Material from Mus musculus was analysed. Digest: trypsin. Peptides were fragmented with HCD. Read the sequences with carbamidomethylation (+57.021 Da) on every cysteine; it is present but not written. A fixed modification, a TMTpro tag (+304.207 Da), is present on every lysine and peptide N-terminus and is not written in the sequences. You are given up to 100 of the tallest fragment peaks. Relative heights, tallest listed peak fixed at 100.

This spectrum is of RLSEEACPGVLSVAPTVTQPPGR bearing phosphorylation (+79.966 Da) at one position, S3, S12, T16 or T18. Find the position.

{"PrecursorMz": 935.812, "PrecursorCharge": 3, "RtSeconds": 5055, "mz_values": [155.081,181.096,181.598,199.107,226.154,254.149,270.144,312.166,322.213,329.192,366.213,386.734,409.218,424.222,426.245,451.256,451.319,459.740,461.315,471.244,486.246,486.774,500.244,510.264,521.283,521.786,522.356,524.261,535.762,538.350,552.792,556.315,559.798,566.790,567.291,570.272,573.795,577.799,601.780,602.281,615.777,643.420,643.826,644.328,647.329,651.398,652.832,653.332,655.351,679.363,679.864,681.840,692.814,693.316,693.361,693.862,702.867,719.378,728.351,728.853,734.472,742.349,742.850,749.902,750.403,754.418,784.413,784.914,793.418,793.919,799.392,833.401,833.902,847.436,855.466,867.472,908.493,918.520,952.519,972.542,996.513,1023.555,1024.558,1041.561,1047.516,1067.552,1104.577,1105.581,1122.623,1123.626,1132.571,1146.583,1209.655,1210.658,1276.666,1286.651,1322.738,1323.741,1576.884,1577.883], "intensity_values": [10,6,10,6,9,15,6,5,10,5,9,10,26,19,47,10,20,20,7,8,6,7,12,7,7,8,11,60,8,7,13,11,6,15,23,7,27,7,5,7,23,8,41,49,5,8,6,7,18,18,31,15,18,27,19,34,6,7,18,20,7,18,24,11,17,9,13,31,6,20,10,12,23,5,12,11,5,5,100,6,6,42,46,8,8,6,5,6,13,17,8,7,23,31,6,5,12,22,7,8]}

Fits S3, not S12: b7(2+) at 615.777, b10(2+) at 742.349 and y12 at 1209.655. b7(2+) at 615.777, y9 at 952.519 and y10 at 1023.555 will fit S3 but will not fit T16. Ion(s) b7(2+) at 615.777, y9 at 952.519 and y10 at 1023.555: match for S3, no match for T18. Localized to S3: RLS[+79.9663]EEACPGVLSVAPTVTQPPGR.

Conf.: secure, 99%
Matched peaks: 254.149 PGV internal, 270.144 APT internal, 312.166 y3-NH3, 322.213 b3-H3PO4(2+), 329.192 y3, 386.734 b4-H3PO4(2+), 409.218 y4-NH3, 426.245 y4, 451.256 b5-H3PO4(2+), 461.315 b1, 486.774 b6-H3PO4(2+), 500.244 b5(2+), 535.762 b6(2+), 566.790 b7-H3PO4(2+), 615.777 b7(2+), 643.420 b3-H3PO4, 643.826 b9-H3PO4(2+), 644.328 b9-H3PO4(2+) isotope, 655.351 y6, 692.814 b9(2+), 693.316 b9(2+) isotope, 693.361 b10-H3PO4(2+), 742.349 b10(2+), 742.850 b10(2+) isotope, 749.902 b11-H3PO4(2+), 750.403 b11-H3PO4(2+) isotope, 754.418 y7, 793.418 b12-H3PO4(2+), 833.401 b12-H2O(2+), 833.902 b12-H2O(2+) isotope, 855.466 y8, 952.519 y9, 972.542 b6-H3PO4, 1023.555 y10, 1024.558 y10 isotope, 1122.623 y11, 1123.626 y11 isotope, 1132.571 b7-H3PO4, 1209.655 y12, 1210.658 y12 isotope, 1286.651 b9-H3PO4, 1322.738 y13